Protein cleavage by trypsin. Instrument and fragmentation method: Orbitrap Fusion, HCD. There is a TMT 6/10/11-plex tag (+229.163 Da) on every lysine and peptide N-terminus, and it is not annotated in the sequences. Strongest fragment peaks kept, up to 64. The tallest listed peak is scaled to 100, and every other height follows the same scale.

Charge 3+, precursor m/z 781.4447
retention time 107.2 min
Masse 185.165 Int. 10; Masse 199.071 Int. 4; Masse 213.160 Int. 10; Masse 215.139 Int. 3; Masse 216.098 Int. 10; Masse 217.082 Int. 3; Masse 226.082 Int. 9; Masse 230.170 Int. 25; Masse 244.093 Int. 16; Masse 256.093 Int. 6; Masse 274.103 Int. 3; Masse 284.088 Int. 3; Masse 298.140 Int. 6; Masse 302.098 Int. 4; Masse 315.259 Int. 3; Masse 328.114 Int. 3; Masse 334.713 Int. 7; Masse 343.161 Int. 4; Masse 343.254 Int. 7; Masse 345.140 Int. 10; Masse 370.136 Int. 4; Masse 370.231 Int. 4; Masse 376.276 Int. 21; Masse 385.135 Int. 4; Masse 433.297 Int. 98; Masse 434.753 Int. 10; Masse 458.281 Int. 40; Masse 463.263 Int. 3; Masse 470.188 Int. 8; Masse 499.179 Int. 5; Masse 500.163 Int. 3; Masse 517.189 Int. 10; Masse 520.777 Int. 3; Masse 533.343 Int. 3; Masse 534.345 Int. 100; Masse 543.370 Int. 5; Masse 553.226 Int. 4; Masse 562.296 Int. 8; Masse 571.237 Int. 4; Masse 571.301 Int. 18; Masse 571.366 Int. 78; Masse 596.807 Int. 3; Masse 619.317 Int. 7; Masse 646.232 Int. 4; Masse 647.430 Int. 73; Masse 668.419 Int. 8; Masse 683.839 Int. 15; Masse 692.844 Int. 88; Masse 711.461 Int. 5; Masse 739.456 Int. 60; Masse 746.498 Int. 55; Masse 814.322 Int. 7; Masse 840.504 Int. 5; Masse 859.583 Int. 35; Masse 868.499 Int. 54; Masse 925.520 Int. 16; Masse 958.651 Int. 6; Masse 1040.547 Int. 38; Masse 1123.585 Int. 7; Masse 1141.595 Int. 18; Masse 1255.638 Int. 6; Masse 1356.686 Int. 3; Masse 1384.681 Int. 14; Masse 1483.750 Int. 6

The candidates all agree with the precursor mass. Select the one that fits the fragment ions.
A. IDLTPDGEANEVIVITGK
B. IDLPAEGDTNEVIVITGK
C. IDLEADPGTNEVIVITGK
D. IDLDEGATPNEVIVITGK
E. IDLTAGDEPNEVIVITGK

Choose B, IDLPAEGDTNEVIVITGK.

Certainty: 99%
What each peak is:
- y1, 376.276
- y2, 433.297
- y3, 534.345
- y4, 647.430
- y5, 746.498
- y6, 859.583
- y7, 958.651
- b1, 343.254
- b2, 458.281
- b3, 571.366
- b4, 668.419
- b5, 739.456
- b6, 868.499
- b7, 925.520
- b8, 1040.547
- b9, 1141.595
- b10, 1255.638
- b11, 1384.681
- b12, 1483.750
- b9-H2O, 1123.585
- a1, 315.259
- a3, 543.370
- a5, 711.461
- a6, 840.504
- a11, 1356.686
- int(VI-CO), 185.165
- int(DT-H2O), 199.071
- int(VI), 213.160
- int(IT), 215.139
- int(TN), 216.098
- int(DT), 217.082
- int(NE-H2O), 226.082
- int(NE), 244.093
- int(GDT-H2O), 256.093
- int(GDT), 274.103
- int(EGD-H2O), 284.088
- int(PAE), 298.140
- int(EGD), 302.098
- int(NEV), 343.161
- int(TNE), 345.140
- int(PAEGD), 470.188
- int(PAEGDT), 571.237
- tag ion, 230.170